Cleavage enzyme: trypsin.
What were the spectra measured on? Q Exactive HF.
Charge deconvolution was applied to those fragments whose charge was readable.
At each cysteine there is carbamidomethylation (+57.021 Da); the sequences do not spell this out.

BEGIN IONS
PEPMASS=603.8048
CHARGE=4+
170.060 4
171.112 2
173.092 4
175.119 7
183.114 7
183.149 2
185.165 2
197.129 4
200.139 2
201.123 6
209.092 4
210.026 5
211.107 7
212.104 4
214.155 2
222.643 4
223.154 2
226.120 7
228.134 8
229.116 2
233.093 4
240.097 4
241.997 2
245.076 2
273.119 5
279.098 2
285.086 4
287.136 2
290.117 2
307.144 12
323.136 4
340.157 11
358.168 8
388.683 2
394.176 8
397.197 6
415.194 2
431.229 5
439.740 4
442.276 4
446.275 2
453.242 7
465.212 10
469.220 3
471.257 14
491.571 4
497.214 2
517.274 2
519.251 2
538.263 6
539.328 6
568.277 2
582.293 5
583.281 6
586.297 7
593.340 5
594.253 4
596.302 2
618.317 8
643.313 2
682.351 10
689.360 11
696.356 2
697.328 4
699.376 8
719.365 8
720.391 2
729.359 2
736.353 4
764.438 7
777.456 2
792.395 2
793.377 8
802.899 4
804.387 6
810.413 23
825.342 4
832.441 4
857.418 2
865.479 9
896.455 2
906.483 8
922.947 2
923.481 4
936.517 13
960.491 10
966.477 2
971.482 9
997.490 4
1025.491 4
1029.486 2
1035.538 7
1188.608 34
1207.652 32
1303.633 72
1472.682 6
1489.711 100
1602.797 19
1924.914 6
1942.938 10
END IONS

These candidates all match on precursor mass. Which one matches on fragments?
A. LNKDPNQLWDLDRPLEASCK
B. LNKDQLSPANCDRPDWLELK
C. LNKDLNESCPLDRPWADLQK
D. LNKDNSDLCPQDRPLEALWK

A, i.e. LNKDPNQLWDLDRPLEASCK. Matched fragment ions of the b and y series: 18 for A, 3 for B, 5 for C and 5 for D.

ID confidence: 99%
Ions assigned: 200.14: a2+ | 201.12: internal DL-CO | 211.11: b2-NH3+ | 212.10: internal PN | 228.13: b2+ | 229.12: internal DL | 290.12: y2-NH3+ | 307.14: y2+ | 394.18: y3+ | 397.20: b7-NH3++ | 415.19: internal LWD | 453.24: b4-H2O+ | 465.21: y4+ | 471.26: b4+ | 538.26: y9++ | 586.30: y10-NH3++ | 594.25: y5+ | 643.31: y11-H2O++ | 682.35: b6+ | 736.35: y12-H2O++ | 792.40: b7-H2O+ | 793.38: b7-NH3+ | 804.39: y7+ | 810.41: b7+ | 857.42: y14-NH3++ | 922.95: y15++ | 923.48: b8+ | 960.49: y8+ | 971.48: y16++ | 1188.61: y10+ | 1303.63: y11+ | 1472.68: y12-NH3+ | 1489.71: y12+ | 1602.80: y13+ | 1924.91: y16-NH3+